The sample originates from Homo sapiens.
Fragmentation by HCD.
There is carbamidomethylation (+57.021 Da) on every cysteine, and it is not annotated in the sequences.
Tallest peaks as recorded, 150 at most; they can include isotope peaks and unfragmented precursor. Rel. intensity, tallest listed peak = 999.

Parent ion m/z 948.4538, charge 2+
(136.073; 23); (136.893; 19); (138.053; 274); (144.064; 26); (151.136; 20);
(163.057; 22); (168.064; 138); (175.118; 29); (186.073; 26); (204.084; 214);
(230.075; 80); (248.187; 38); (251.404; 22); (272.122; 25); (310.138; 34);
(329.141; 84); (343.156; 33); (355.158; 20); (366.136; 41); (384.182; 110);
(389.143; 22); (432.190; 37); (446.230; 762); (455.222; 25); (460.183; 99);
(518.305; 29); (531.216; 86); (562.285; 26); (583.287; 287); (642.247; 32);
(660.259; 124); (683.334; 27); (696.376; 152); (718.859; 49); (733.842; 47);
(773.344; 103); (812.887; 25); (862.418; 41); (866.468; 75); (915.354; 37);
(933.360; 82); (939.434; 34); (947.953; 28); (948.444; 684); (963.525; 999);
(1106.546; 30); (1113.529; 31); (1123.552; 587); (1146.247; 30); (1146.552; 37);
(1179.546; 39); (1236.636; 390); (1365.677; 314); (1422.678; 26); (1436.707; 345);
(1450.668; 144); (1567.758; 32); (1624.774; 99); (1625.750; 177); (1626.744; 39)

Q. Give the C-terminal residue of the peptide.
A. Arginine, written R.

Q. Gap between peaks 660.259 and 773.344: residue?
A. The spacing comes out at 113.085. That corresponds to leucine or isoleucine (L/I), residue mass 113.084.

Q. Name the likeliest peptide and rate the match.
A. {"GDVGMAELCPGLLHPSSR": "99%"}

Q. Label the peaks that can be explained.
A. 963.525 [y9] | 446.230 [y4] | 948.444 [prec++] | 1123.552 [y10] | 1236.636 [y11] | 1436.707 [y13] | 1365.677 [y12] | 583.287 [y5] | 696.376 [y6] | 1450.668 [b14] | 660.259 [b7] | 773.344 [b8] | 460.183 [b5] | 1624.774 [y15] | 531.216 [b6] | 329.141 [b4] | 933.360 [b9] | 866.468 [y8] | 718.859 [y13++] | 862.418 [y16++] | 915.354 [b9-H2O] | 939.434 [prec-H2O++] | 1567.758 [y14] | 642.247 [b7-H2O] | 1106.546 [y10-NH3] | 175.118 [y1] | 518.305 [internal PGLLH] | 683.334 [y12++] | 562.285 [y10++] | 1422.678 [a14] | 272.122 [b3] | 812.887 [y15++] | 389.143 [internal GMAE]

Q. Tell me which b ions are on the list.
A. b3, b4, b5, b6, b7, b8, b9 and b14.

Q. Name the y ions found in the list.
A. y1, y4, y5, y6, y8, y9, y10, y11, y12, y13, y14, y15 and y16.

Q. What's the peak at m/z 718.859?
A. The ion y13++ accounts for m/z 718.859: the last 13 residues (AELCPGLLHPSSR), charge 2+.

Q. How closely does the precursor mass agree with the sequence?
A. The calculated m/z comes out at 948.4588, for an error of -5.2 ppm.